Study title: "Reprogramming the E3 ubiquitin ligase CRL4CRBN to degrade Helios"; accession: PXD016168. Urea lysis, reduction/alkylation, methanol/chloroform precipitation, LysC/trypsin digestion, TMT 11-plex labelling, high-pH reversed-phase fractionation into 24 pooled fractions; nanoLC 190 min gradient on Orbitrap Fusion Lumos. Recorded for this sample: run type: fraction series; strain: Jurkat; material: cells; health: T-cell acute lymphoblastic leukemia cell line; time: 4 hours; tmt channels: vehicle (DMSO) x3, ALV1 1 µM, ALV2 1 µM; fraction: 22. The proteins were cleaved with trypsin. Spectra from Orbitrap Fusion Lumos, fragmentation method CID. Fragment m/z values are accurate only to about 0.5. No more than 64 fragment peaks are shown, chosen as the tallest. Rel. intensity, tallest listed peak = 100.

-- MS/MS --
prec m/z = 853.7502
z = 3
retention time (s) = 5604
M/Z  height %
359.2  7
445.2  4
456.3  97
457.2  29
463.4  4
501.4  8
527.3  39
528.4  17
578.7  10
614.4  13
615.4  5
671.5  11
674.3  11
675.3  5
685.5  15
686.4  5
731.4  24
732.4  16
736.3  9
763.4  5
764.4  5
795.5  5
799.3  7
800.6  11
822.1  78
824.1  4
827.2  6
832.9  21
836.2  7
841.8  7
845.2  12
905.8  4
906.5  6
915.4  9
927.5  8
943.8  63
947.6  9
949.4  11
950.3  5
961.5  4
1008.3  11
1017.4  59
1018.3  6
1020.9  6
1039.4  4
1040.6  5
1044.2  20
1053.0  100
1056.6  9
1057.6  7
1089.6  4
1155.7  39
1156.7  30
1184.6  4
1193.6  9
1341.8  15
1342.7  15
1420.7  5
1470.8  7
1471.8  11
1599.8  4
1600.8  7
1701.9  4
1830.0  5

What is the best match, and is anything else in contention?
- [TMT6plex]-EAALANQEVWEETQGM[Oxidation]APPSR (firm, 99%)

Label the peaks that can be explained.
y4: 456.3
y5: 527.3
y6: 674.3
y7: 731.4
y10: 1089.6
b3: 501.4
b4: 614.4
b5: 685.5
b7: 927.5
b8: 1056.6
b9: 1155.7
b10: 1341.8
b10^2+: 671.5
b11: 1470.8
b11^2+: 736.3
b12: 1599.8
b12^2+: 800.6
b14^2+: 915.4
b15^2+: 943.8
b16^2+: 1017.4
b17^2+: 1053.0
b20^2+: 1193.6
b16-H2O^2+: 1008.3
y4 isotope: 457.2
y5 isotope: 528.4
b4 isotope: 615.4
y6 isotope: 675.3
b5 isotope: 686.4
b8 isotope: 1057.6
b9 isotope: 1156.7
b10 isotope: 1342.7